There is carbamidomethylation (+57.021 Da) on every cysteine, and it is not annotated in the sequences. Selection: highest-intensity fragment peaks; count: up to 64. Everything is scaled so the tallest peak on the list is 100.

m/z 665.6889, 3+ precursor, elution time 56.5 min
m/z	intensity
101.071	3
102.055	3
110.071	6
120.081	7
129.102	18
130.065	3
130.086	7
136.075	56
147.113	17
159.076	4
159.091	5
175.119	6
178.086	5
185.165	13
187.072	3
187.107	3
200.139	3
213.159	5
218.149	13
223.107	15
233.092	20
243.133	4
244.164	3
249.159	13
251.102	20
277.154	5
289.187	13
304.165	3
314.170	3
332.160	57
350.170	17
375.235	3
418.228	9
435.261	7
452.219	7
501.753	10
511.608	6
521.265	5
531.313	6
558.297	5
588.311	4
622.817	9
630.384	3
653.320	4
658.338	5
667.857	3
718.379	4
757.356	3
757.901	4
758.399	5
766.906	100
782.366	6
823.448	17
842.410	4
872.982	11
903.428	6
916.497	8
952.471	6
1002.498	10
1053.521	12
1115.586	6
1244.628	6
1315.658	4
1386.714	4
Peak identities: 147.11 [y1 +K], 218.15 [y2 +A], 289.19 [y3 +A], 418.23 [y4 +E], 531.31 [y5 +I], 630.38 [y6 +V], 667.86 [y12++], 718.38 [y13++ +T], 766.91 [y14++ +P], 823.45 [y15++ +I], 872.98 [y16++ +V], 916.50 [y17++ +S], 251.10 [b2 +YS], 350.17 [b3 +V], 129.10 [y1-H2O], 130.09 [y1-NH3], 200.14 [y2-H2O], 757.90 [y14-H2O++], 758.40 [y14-NH3++], 233.09 [b2-H2O], 332.16 [b3-H2O], 223.11 [a2], 185.17 [internal VI-CO], 187.11 [internal SV], 213.16 [internal VI], 243.13 [internal IE], 314.17 [internal IEA], 101.07 [imm Q], 102.06 [imm E], 136.08 [imm Y]
Proposed sequence: YSVIPTYRDQAAVIEAAK [almost certain]
PTMs: none; Chemical formula: C90H143N23O28; Theoretical neutral mass: 1994.0473 Da; Error: -1.2 ppm; Backbone bonds with an ion: 12 of 17; Source protein: Dynein axonemal heavy chain 6 (DNAH6, Q9C0G6)

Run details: Sample: Homo sapiens. Sample conditions: material: ejaculated spermatozoa. Proteolytic enzyme: trypsin. Which fragmentation method? HCD.